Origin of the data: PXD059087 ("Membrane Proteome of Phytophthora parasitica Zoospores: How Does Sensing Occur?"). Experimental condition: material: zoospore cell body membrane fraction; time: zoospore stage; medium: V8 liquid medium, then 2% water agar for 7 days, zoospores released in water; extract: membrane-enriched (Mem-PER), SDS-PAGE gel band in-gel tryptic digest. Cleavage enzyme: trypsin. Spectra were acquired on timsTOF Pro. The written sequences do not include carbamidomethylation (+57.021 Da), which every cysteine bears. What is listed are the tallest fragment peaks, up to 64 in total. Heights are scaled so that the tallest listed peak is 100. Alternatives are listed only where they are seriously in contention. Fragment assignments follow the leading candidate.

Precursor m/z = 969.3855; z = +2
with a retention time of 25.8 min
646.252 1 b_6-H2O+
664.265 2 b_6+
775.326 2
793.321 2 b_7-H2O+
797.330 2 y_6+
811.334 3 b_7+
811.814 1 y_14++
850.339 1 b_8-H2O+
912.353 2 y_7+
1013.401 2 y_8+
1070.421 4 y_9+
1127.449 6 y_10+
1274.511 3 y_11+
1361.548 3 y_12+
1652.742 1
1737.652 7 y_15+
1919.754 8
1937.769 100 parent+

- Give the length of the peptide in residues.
  Length: 17 residues.

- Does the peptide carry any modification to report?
  No, nothing to report.

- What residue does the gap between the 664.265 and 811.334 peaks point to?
  Measured gap 147.069 versus residue mass 147.068: a match to phenylalanine (F).

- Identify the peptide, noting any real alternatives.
  SLDCTSFGGTDGECEFR
Reliability: 99%
Other candidates: none in contention

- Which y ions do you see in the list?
  y6, y7, y8, y9, y10, y11, y12, y14 and y15.

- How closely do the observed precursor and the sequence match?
  A theoretical m/z of 969.3856 puts the error at -0.2 ppm.

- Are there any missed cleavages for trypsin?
  Missed sites: 0.